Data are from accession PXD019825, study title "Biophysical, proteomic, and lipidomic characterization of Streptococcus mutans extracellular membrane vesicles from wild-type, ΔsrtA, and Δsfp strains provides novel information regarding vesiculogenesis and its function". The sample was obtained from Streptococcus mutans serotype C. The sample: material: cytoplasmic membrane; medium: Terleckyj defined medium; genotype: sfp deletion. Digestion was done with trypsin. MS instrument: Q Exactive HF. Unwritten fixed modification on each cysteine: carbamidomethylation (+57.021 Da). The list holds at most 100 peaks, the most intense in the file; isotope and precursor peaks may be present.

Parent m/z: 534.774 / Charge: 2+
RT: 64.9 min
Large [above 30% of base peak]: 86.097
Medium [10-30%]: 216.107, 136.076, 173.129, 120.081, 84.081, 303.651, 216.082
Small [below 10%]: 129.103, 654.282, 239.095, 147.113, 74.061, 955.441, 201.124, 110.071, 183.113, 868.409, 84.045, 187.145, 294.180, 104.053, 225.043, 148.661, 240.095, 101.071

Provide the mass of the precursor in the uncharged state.
(m/z − 1.00728) × 2 = 1067.533 Da.

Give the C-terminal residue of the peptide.
K (lysine).

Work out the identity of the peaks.
y1 +K	147.11
y2 +F	294.18
y5 +NDM	654.28
y7 +TL	868.41
y8 +S	955.44
b2 +LS	201.12
y1-H2O	129.10
b2-H2O	183.11
a2	173.13
imm(T)	74.06
imm(K-NH3)	84.08
imm(L/I)	86.10
imm(M)	104.05
imm(F)	120.08

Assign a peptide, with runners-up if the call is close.
LSTLNDMFK
ID confidence: firm

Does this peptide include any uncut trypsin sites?
No, none.

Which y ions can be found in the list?
y1, y2, y5, y7 and y8.